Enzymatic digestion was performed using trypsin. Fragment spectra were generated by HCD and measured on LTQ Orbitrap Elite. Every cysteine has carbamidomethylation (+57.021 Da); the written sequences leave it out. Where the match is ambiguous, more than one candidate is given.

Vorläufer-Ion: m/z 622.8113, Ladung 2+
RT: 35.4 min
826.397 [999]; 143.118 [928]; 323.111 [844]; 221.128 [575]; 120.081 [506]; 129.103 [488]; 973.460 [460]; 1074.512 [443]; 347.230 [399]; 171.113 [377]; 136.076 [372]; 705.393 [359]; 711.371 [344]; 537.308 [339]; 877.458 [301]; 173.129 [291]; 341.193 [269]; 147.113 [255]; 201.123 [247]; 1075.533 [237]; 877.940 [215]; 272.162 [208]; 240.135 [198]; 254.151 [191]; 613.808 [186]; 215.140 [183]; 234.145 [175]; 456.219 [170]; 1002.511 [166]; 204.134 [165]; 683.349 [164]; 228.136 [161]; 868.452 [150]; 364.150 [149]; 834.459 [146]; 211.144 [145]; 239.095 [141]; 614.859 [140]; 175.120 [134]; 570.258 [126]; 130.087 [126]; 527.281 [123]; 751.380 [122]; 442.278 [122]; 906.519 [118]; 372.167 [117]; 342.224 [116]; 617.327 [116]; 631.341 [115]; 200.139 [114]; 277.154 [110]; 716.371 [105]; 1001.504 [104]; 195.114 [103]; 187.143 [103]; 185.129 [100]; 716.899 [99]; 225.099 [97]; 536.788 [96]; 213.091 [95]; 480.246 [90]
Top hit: GITFDSGGYSLK (prob. 0.99)
PTMs: none
Formula: C56H85N13O19
Precursor error: -0.3 ppm
Order not fixed by the main ion series: G1-I2, S6-Y9, S10-L11
Marked peaks: 147.11 (y(1)+ +K), 347.23 (y(3)+ +SL), 711.37 (y(7)+), 826.40 (y(8)+ +D), 973.46 (y(9)+ +F), 1074.51 (y(10)+ +T), 171.11 (b(2)+ +GI), 272.16 (b(3)+ +T), 129.10 (y(1)-H2O+), 130.09 (y(1)-NH3+), 254.15 (b(3)-H2O+), 143.12 (a(2)+), 613.81 (p-H2O++), 364.15 (internal-TFD), 120.08 (immonium F), 136.08 (immonium Y)